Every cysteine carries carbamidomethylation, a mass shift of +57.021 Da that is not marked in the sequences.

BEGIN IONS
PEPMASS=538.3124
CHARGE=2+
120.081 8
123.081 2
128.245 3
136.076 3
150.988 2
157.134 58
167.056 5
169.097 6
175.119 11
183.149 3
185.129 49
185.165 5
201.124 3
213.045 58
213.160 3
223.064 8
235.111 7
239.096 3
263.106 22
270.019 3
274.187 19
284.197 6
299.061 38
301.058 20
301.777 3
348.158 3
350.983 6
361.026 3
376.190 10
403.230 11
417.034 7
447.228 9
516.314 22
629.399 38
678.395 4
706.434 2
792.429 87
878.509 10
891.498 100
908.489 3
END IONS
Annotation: 175.12: y(1); 274.19: y(2); 403.23: y(3); 516.31: y(4); 629.40: y(5); 792.43: y(6); 891.50: y(7); 185.13: b(2); 284.20: b(3); 447.23: b(4); 157.13: a(2); 185.17: internal LV-CO; 213.16: internal LV; 235.11: internal VM[Dioxidation]-CO; 263.11: internal VM[Dioxidation]; 376.19: internal LVM[Dioxidation]
Sequence: ALVM[Dioxidation]LLEVR
Confidence in the match: probable
Also possible: none found
Theoretical neutral mass: 1074.6107 Da; Mass error: -0.4 ppm; Matched intensity: 69%; Bonds covered: 7 of 8; Observed mass: 1074.610 Da

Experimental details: The biological source of the sample is Homo sapiens. Sample conditions: strain: HEK293; material: cell lysate pull-down (bound fraction); extract: nanotrap immunoprecipitation. Digestion enzyme: trypsin. Acquired on Q Exactive HF. Peaks come from MaxQuant's processed lists, in which most multiply charged fragments are given as 1+.